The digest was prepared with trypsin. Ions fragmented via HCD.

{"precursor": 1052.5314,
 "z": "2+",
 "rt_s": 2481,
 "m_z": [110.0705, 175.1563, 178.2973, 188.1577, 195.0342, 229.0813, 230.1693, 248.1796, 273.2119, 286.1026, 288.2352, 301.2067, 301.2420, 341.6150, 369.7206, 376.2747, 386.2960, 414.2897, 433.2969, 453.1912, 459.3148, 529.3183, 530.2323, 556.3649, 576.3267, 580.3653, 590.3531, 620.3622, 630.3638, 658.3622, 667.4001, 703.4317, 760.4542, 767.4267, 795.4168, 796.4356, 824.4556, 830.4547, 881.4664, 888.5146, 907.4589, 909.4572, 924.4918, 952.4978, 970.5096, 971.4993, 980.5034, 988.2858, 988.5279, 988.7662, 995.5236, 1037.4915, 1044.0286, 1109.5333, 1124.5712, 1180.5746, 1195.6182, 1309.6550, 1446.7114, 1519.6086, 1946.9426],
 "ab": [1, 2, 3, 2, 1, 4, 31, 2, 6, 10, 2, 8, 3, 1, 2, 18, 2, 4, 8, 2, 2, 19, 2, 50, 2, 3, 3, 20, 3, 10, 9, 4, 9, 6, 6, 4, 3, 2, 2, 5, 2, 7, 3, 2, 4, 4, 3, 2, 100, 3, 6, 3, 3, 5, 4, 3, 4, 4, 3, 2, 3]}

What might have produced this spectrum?
[TMT6plex]-AIDEHNAEAQESFGK[TMT6plex]
Confidence: very likely

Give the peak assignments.
110.0705 is immonium H; 230.1693 is cleaved tag; 273.2119 is a1; 301.2067 is b1; 376.2747 is y1; 386.2960 is a2; 414.2897 is b2; 433.2969 is y2; 529.3183 is b3; 580.3653 is y3; 630.3638 is a4; 658.3622 is b4; 667.4001 is y4; 767.4267 is a5; 795.4168 is b5; 796.4356 is y5; 881.4664 is a6; 907.4589 is y6-17; 909.4572 is b6; 924.4918 is y6; 952.4978 is a7; 980.5034 is b7; 995.5236 is y7; 1044.0286 is precursor-17^2+; 1109.5333 is b8; 1124.5712 is y8; 1180.5746 is b9; 1195.6182 is y9; 1309.6550 is y10; 1446.7114 is y11

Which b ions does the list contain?
b1, b2, b3, b4, b5, b6, b7, b8 and b9.

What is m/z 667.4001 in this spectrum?
m/z 667.4001 represents y4, namely the last 4 residues (SFGK), charge 1+.